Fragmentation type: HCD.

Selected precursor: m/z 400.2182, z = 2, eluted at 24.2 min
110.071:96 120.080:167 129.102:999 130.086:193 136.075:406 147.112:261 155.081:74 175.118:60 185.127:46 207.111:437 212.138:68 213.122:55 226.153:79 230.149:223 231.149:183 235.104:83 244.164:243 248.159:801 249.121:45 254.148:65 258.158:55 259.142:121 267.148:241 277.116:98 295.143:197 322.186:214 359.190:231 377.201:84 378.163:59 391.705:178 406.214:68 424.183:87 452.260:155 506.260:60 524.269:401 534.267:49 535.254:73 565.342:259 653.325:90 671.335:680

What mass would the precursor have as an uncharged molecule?
798.422 Da, i.e. (m/z − 1.00728) × 2.

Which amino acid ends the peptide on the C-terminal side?
K = lysine.

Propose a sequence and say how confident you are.
KFFETK (0.99)

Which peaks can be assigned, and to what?
y1 147.112 | y2 248.159 | y3 377.201 | y4 524.269 | y5 671.335 | b5 653.325 | y1-H2O 129.102 | y1-NH3 130.086 | y2-H2O 230.149 | y3-H2O 359.190 | y4-H2O 506.260 | b2-H2O 258.158 | b2-NH3 259.142 | b3-NH3 406.214 | b4-H2O 534.267 | b4-NH3 535.254 | parent-NH3++ 391.705 | internal-FE-CO 249.121 | internal-FF-CO 267.148 | internal-FE 277.116 | internal-FF 295.143 | internal-FET 378.163 | internal-FFE 424.183 | imm F 120.080